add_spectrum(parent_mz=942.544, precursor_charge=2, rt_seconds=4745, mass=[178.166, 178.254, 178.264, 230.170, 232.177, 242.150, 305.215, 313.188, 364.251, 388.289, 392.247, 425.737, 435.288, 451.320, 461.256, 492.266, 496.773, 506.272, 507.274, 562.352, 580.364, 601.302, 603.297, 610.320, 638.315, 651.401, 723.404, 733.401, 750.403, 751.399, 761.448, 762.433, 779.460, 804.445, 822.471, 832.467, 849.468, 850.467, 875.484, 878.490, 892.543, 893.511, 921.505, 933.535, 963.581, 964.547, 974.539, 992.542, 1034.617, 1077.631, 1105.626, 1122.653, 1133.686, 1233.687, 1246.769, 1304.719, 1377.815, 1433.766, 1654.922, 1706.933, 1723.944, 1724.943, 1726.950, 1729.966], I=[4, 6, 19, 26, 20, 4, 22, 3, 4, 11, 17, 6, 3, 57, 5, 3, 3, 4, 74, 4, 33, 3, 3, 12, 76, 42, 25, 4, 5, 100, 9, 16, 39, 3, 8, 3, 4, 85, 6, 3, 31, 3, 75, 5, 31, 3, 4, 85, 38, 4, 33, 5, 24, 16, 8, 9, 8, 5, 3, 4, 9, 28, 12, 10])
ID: (+304.21)-SDMIVAAIQAEK(+304.21)
Estimated probability: 99%
Modifications: a TMTpro tag on the N-terminus and a TMTpro tag on K12
Monoisotopic mass: 1883.0683 Da
Share of listed intensity explained: 83%
Precursor neutral mass: 1883.073 Da
Peptide ends: one end was not made by the enzyme
Order not fixed by the main ion series: none
Matched peaks:
451.320	y1
580.364	y2
651.401	y3
779.460	y4
892.543	y5
963.581	y6
1034.617	y7
1133.686	y8
1246.769	y9
1377.815	y10
392.247	b1
507.274	b2
638.315	b3
751.399	b4
850.467	b5
921.505	b6
992.542	b7
1105.626	b8
1233.687	b9
1304.719	b10
1433.766	b11
562.352	y2-H2O
761.448	y4-H2O
762.433	y4-NH3
974.539	b7-H2O
364.251	a1
610.320	a3
723.404	a4
822.471	a5
893.511	a6
964.547	a7
1077.631	a8
933.535	precursor-H2O(2+)
242.150	IQ internal
313.188	AIQ internal
305.215	tag ion

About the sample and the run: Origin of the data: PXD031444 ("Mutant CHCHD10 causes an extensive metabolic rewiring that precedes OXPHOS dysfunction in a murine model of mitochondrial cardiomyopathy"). Sample organism: Mus musculus. The sample: material: heart. Peptides were produced with trypsin as the protease. Setup: Orbitrap Fusion Lumos, HCD.